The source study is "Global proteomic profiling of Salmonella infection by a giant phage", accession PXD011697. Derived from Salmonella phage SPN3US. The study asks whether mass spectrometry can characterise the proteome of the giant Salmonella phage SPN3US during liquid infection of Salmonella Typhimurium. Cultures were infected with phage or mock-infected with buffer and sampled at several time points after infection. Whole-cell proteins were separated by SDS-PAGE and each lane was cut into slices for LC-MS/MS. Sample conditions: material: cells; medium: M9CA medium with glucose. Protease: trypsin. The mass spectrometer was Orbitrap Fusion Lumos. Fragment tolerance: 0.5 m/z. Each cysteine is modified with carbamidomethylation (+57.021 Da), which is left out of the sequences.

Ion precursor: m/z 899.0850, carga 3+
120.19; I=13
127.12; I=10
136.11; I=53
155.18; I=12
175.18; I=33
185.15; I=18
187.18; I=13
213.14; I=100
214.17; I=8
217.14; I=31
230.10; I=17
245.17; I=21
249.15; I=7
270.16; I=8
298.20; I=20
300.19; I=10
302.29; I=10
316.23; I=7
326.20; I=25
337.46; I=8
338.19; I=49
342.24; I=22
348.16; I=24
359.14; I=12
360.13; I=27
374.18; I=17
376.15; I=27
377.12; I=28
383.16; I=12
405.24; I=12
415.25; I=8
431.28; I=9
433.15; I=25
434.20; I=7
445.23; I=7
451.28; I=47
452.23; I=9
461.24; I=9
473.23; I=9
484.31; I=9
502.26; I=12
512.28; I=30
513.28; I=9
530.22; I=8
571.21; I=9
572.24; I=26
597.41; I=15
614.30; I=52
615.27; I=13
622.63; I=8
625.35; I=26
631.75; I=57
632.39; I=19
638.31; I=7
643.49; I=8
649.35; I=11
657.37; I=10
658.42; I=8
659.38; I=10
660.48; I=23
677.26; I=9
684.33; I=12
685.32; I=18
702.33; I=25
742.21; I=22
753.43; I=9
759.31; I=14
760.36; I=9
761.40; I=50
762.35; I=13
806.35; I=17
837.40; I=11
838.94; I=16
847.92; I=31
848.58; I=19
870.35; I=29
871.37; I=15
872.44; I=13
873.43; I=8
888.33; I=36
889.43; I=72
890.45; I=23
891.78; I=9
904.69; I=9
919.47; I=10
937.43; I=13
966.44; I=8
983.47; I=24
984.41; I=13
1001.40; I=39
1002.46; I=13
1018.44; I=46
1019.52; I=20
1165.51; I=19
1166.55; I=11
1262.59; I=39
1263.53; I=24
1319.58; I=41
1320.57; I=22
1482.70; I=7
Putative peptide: QTM(ox)PDIGELPDYGPFEQFYLYR [99%]
Elemental formula: C125H175N27O38S | Precursor error: +0.7 ppm | Bonds covered: 17 of 21 | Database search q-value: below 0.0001 | Protein match: Putative tail sheath protein (SPN3US_0256, G5DEZ9) | Species: Salmonella phage | Measured neutral mass: 2694.233 Da | Residues the ladder does not order: Q1-T2, P4-I6, P10-D11
Peak labels: 889.43 y6 | 631.75 y9++ | 136.11 immonium Y | 614.30 y4 | 761.40 y5 | 338.19 y2 | 451.28 y3 | 1018.44 y7 | 1319.58 y10 | 1262.59 y9 | 1001.40 b9 | 888.33 b8 | 175.18 y1 | 847.92 y13++ | 870.35 b8-H2O | 377.12 b3 | 360.13 b3-NH3 | 702.33 b6 | 1263.53 y9 isotope | 983.47 b9-H2O | 890.45 y6 isotope | 660.48 y10++ | 742.21 y11++ or b7-NH3 | 1320.57 y10 isotope | 1019.52 y7 isotope | 1165.51 y8 | 230.10 b2 | 759.31 b7 | 615.27 y4 isotope | 120.19 immonium F | 762.35 y5 isotope | 1002.46 b9 isotope | 359.14 b3-H2O | 1166.55 y8 isotope | 452.23 y3 isotope | 571.21 b5-H2O | 760.36 b7 isotope | 904.69 y14++ | 1482.70 y11 | 445.23 y6++